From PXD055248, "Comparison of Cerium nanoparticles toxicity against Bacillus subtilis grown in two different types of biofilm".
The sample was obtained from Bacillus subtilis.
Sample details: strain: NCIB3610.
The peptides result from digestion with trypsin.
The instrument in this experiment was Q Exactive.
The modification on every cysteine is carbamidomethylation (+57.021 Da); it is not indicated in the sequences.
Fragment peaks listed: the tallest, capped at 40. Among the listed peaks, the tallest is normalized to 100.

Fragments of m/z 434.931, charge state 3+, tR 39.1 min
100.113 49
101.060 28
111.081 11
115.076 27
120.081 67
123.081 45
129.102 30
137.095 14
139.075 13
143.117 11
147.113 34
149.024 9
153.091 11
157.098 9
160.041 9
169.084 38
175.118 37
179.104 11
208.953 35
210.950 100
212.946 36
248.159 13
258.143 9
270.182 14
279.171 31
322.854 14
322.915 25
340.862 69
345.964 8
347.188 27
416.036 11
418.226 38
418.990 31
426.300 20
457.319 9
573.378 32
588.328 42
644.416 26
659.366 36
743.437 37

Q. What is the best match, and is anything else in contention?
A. KIALFAAGLAAQ[Deamidated]K
Certainty: 0.98
Runners-up: nothing close

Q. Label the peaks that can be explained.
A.
m/z 120.08: imm F
m/z 129.10: y_1-H2O
m/z 147.11: y_1
m/z 258.14: y_2-H2O
m/z 347.19: y_3
m/z 418.23: y_4
m/z 426.30: b_4
m/z 573.38: b_5
m/z 588.33: y_6
m/z 644.42: b_6
m/z 659.37: y_7

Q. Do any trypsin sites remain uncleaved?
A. After K1; 1 in total.

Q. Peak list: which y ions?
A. y1, y3, y4, y6 and y7.

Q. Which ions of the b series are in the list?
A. b4, b5 and b6.